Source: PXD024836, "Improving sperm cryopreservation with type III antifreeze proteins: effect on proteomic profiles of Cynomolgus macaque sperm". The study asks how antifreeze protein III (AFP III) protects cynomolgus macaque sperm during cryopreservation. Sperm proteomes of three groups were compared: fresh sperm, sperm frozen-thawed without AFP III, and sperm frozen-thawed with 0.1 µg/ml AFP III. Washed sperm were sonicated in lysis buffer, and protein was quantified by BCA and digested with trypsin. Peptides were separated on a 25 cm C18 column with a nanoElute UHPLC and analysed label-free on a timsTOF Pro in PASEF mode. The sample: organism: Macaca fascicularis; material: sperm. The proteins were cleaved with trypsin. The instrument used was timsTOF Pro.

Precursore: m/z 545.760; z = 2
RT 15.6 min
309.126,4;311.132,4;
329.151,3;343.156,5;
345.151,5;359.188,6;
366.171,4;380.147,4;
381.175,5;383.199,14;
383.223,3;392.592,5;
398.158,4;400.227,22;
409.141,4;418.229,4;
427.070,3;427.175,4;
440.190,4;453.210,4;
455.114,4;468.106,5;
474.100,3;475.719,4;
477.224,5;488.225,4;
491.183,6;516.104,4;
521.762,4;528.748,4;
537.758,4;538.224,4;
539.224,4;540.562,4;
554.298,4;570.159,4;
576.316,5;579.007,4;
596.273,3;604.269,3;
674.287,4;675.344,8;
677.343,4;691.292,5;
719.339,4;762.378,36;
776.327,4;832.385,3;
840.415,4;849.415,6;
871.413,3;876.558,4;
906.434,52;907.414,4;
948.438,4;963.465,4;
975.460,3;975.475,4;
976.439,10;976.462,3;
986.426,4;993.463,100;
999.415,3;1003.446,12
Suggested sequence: PSGSSQFPQR
Confidence: high, 99%
Mods: none; Elemental formula: C46H71N15O16; Intensity explained: 59%; Neutral mass: 1089.505 Da; Residues the ladder does not order: Q6-F7, P8-R10
Assigned peaks: [(311.132, "b4-H2O"), (329.151, "b4"), (383.199, "y3-NH3"), (398.158, "b5-H2O"), (400.227, "y3"), (488.225, "y9-H2O(2+)"), (674.287, "b7-NH3"), (675.344, "y5"), (691.292, "b7"), (762.378, "y6"), (832.385, "y7-NH3"), (849.415, "y7"), (906.434, "y8"), (975.460, "y9-H2O"), (976.439, "y9-NH3"), (976.462, "y9-H2O isotope"), (993.463, "y9")]